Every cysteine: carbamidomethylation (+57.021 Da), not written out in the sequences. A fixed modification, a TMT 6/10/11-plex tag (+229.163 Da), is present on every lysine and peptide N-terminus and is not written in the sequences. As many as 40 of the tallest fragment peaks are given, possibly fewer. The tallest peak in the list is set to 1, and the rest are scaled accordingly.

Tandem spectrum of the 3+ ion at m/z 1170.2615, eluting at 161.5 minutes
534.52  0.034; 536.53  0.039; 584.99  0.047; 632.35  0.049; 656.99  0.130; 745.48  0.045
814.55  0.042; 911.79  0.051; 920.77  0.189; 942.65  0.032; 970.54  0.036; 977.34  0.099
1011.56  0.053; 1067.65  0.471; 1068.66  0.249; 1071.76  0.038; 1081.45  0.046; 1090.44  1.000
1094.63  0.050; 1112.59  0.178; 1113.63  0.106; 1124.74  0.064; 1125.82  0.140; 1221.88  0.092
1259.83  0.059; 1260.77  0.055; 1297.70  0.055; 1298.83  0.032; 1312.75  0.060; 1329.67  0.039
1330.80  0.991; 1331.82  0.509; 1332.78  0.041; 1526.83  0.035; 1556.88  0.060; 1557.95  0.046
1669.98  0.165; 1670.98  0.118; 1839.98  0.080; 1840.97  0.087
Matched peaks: 632.35 (y5); 745.48 (y6); 970.54 (y9); 1067.65 (y10); 534.52 (y10^2); 584.99 (y11^2); 1297.70 (y12); 1526.83 (y14); 1839.98 (y17); 920.77 (y17^2); 977.34 (y18^2); 1090.44 (y20^2); 1125.82 (y21^2); 814.55 (b6); 942.65 (b7); 1071.76 (b8); 1259.83 (b10); 1330.80 (b11); 1556.88 (b13); 1669.98 (b14); 1221.88 (b21^2); 1312.75 (b11-18); 1068.66 (y10 isotope); 1260.77 (b10 isotope); 1331.82 (b11 isotope); 1557.95 (b13 isotope); 1670.98 (b14 isotope); 1840.97 (y17 isotope)
Leading candidate: SLSSPIQESTAPELPSETQETPGPALCSPLR
Conf.: probable
Molecular formula: C147[13C]4H247N38[15N]O54S
Calculated mass: 3507.7606 Da
Precursor error: +0.6 ppm
Backbone bonds with an ion: 14 of 30
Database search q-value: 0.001
Protein match: Serine/threonine-protein kinase N1 (PKN1, Q16512)
Species: Homo sapiens
Termini: one end was not made by the enzyme

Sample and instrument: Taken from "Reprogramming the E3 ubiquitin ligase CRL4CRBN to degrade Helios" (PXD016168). The sample originates from Homo sapiens. Protease for the digest: trypsin. Instrument used: Orbitrap Fusion Lumos. Fragmentation used: CID. Low-resolution MS/MS; allow 0.5 m/z on fragment masses.